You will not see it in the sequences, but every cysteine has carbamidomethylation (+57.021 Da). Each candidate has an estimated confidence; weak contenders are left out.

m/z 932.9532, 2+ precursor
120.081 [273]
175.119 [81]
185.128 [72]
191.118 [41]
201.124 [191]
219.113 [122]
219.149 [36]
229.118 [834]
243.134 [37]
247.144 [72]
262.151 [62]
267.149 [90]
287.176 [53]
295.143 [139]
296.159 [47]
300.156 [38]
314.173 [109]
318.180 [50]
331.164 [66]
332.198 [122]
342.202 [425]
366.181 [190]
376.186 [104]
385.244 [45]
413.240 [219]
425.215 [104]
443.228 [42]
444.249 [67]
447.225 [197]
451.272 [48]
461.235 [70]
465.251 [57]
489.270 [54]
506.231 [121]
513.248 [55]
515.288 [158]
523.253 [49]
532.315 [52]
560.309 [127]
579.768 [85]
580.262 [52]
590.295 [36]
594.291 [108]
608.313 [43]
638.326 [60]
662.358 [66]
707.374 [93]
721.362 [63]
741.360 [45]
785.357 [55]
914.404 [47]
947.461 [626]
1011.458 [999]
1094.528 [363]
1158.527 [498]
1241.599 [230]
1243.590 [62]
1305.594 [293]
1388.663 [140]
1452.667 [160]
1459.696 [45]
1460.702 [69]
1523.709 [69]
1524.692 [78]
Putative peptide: VEIAFFFPEM(+15.99)NVYSR, 0.99
Modifications: oxidation on M10 | Precursor error: +2.8 ppm | Intensity explained: 82% | From protein: Nucleoside diphosphate kinase (ndk, Q2SWE7) | Observed mass: 1863.892 Da | Order not fixed by the main ion series: V1-E2, N11-V12
Marked peaks:
1011.458,y8
229.118,b2
947.461,y8-CH4SO
1158.527,y9
342.202,b3
1094.528,y9-CH4SO
1305.594,y10
120.081,immonium F
1241.599,y10-CH4SO
413.240,b4
201.124,a2
366.181,internal-AFF
1452.667,y11
1388.663,y11-CH4SO
295.143,internal-FF
560.309,b5
332.198,internal-IAF
219.113,internal-AF
506.231,y8++
314.173,internal-EIA
425.215,y3
707.374,b6
267.149,internal-FF-CO
579.768,y9++
175.119,y1
185.128,internal-IA
1523.709,y12
1460.702,y12-CH4SO iso1
721.362,y6-CH4SO
262.151,y2
638.326,y5
785.357,y6
513.248,internal-AFFF
532.315,a5
296.159,internal-EIA-H2O
914.404,y7
385.244,a4
1459.696,y12-CH4SO
191.118,internal-AF-CO
243.134,internal-EI

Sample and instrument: The study covers Homo sapiens and Burkholderia thailandensis. Click reaction with biotin-alkyne and streptavidin enrichment; short SDS-PAGE lane cut into 10 bands, in-gel trypsin digestion; nanoLC C18 coupled to Q Exactive, data-dependent top-15, label-free spectral counting. Sample conditions: extract: total lysate (input); fraction: gel band 10. The peptides come from proteins digested with trypsin. Measurements were performed with Q Exactive as the instrument.